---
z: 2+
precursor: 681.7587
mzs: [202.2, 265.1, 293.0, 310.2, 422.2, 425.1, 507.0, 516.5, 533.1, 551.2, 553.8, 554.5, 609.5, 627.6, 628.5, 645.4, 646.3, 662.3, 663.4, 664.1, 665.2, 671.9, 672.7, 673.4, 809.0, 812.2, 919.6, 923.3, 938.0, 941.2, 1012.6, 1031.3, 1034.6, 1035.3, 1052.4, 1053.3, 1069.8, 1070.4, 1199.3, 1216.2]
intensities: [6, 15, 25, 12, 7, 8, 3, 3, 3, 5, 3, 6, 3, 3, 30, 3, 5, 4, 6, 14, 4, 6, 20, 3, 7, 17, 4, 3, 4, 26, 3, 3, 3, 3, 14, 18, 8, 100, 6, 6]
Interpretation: YEEEEEEDYK
Match confidence: 0.99
Modified residues: none; Formula: C58H79N11O27; Calculated monoisotopic mass: 1361.5147 Da; Share of listed intensity explained: 68%; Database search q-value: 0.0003; Measured neutral mass: 1361.503 Da; Order taken from the database: Y1-E2
Peak annotations: a2 265.1, b2 293.0, y2 310.2, b3 422.2, y3 425.1, b4-H2O 533.1, b4 551.2, b5-H2O 662.3, p-H2O++ 672.7, y6 812.2, y7-H2O 923.3, y7 941.2, b8-H2O 1035.3, y8-H2O 1052.4, b8 1053.3, y8 1070.4, b9 1216.2

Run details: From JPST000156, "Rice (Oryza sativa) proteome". The sample material stems from Oryza sativa. Sample details: material: undifferentiated cultured cells; extract: tryptic digest; fraction: IEF fraction 1. Proteolytic enzyme: trypsin. The mass spectrometer was LTQ Orbitrap. Fragment tolerance: 0.5 m/z.